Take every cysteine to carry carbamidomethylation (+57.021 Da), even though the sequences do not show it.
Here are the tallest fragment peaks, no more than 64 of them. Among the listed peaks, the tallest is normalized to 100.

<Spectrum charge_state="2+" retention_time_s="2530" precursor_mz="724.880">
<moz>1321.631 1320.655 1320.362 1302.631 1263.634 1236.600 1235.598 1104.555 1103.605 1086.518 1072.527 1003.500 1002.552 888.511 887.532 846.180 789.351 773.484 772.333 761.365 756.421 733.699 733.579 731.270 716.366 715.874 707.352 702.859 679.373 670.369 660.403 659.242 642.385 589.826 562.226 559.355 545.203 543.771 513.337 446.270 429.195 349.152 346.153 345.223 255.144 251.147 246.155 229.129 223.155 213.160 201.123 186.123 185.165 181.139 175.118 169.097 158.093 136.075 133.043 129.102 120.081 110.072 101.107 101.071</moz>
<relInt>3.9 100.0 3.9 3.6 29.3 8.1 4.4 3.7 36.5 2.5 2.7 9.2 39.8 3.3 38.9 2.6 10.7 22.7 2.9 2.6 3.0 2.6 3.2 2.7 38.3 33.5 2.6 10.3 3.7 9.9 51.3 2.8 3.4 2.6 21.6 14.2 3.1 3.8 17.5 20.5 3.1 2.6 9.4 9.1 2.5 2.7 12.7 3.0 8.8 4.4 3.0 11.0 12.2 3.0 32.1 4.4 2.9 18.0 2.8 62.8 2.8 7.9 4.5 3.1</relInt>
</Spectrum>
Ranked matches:
#1 KGCTDNLTLTVAR (firm)
Mods: only the fixed ones
Matched intensity: 70%
Bond coverage: 12 of 12
Species: Homo sapiens
Observed mass: 1447.745 Da
Order not fixed by the main ion series: none
Ion assignments:
- 1320.655: y12
- 660.403: y6
- 1002.552: y9
- 887.532: y8
- 716.366: precursor-NH3++
- 1103.605: y10
- 715.874: precursor-H2O++
- 175.118: y1
- 1263.634: y11
- 773.484: y7
- 562.226: b5
- 446.270: y4
- 559.355: y5
- 246.155: y2
- 186.123: b2
- 789.351: b7
- 346.153: b3
- 345.223: y3
- 101.107: a1
- 169.097: b2-NH3
- 642.385: y6-H2O
- 429.195: b4-H2O
- 545.203: b5-NH3
- 201.123: internal TV
- 229.129: y2-NH3
- 772.333: b7-NH3
- 158.093: y1-NH3
- 659.242: b6-NH3
- 133.043: imm(C(cam))
- 1086.518: b10-H2O

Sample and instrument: The sample analysed here came from Homo sapiens. Conditions of this sample: strain: HCA2-hTert; material: primary fibroblasts; genotype: ATG7 knockout; treatment: heavy SILAC labeling (13C6 Arg, 13C6 Lys); time: 2 days of labeling; medium: SILAC MEM with 15% dialyzed FBS; setting: confluent quiescent culture. The method of fragmentation was HCD.